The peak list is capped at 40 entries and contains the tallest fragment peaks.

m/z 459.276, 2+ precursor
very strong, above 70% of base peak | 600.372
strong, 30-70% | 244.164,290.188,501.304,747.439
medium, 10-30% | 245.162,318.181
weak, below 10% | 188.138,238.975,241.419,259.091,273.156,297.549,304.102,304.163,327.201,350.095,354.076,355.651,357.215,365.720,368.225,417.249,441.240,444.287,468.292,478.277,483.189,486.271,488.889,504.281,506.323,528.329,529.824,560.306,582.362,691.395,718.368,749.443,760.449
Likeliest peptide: [Carbamidomethyl]-LFVGSIPK
P(correct): 85%
Next best: something else [15%]
Chemical formula: C44H72N10O11
Calculated monoisotopic mass: 916.5382 Da
Matched intensity: 66%
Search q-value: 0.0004
Order taken from the database: G4-I6, P7-K8
Ions assigned: y2 at 244.164, a2 at 290.188, FVG internal at 304.163, b2 at 318.181, VGSI internal at 357.215, b3 at 417.249, y5 at 501.304, y6-H2O at 582.362, y6 at 600.372, y7 at 747.439

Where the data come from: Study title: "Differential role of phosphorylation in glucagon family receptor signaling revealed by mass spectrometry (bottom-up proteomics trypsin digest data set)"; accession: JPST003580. Sample from Homo sapiens. The sample: strain: FreeStyle 293-F; material: cells; treatment: biotinylated GCGR antagonist; dose: 1 µM; time: 10 min. For digestion, trypsin was used.